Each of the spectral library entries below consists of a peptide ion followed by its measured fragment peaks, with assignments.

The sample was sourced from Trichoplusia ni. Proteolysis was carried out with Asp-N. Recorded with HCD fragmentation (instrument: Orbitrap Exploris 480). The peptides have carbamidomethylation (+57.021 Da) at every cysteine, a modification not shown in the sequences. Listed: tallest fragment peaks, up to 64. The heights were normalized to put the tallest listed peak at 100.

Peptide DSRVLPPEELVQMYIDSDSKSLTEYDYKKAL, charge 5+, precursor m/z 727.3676
120.081/28
129.102/86
136.076/52 Y immonium
159.093/15
185.165/13
199.181/20
201.123/12 internal SL
213.088/12
217.083/17
228.135/14 internal VQ
267.117/18
301.657/12
320.693/20
324.155/11 internal PPE
331.235/21 y3
334.692/43 b6^2+
383.217/15 b7^2+
453.199/21 internal PPEE
458.236/13 b4
512.261/29 b9^2+
546.507/11
549.793/11
568.802/15 b10^2+
569.306/17 b10^2+ iso1
571.320/100 b5
583.792/13
621.643/18 y16^3+
622.394/14 y5
676.109/11
679.377/12
687.382/13
717.275/11
745.922/12
746.767/12
758.413/13
773.415/22 y13^2+
775.792/12
781.987/13
782.186/13
786.707/13
794.393/28
804.441/17
819.437/13
838.255/12
842.474/17
849.152/12
874.444/12 y15^2+
874.947/17 y15^2+ iso1
894.472/28 b8
931.956/26 y16^2+
932.461/35 y16^2+ iso1
934.537/14
971.167/11
988.510/27
989.487/14
1023.513/78 b9
1070.033/24 y18^2+
1070.532/38 y18^2+ iso1
1130.574/15 y9
1135.551/31 y19^2+
1137.592/19
1147.406/14
1223.615/13
2470.618/13
Posterior probability: 0.99